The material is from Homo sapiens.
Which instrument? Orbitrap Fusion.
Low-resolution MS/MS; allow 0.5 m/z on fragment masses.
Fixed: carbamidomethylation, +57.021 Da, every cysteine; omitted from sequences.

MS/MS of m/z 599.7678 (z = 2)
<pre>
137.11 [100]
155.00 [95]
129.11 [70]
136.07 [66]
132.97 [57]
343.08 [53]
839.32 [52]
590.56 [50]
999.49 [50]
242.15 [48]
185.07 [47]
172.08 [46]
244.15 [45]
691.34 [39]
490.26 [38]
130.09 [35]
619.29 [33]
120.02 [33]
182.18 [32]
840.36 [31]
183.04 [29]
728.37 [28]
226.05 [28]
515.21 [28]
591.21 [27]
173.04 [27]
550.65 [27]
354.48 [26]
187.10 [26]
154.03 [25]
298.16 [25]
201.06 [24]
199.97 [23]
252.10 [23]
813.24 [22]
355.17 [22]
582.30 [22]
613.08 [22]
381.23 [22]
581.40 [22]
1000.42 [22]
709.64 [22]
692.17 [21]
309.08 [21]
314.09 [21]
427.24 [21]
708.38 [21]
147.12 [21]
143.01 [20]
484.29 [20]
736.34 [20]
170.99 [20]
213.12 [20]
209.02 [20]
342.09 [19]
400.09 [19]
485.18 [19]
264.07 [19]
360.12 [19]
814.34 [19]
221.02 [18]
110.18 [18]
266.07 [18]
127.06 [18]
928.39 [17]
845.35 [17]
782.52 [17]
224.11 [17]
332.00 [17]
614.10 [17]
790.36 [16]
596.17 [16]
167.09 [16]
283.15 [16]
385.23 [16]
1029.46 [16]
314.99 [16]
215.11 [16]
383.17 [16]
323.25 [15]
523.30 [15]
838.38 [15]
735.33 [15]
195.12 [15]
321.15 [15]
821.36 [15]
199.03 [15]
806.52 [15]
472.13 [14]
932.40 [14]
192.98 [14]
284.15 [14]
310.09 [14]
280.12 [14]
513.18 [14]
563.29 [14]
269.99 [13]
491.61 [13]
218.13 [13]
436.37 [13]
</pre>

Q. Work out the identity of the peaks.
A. 155.00: y1, 242.15: y2, 343.08: y3, 490.26: y4, 619.29: y5, 782.52: y6, 839.32: y7, 999.49: y8, 199.97: b2, 360.12: b3, 137.11: y1-H2O, 182.18: b2-H2O, 342.09: b3-H2O, 400.09: b4-NH3, 838.38: b7-H2O, 172.08: a2, 332.00: a3, 590.56: prec-H2O++, 120.02: immonium F, 136.07: immonium Y, 840.36: y7 iso1, 1000.42: y8 iso1

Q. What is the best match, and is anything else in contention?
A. QACGYEFTSK(+8) - confident, 99%

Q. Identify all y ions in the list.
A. y1, y2, y3, y4, y5, y6, y7 and y8.

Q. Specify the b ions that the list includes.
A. b2 and b3.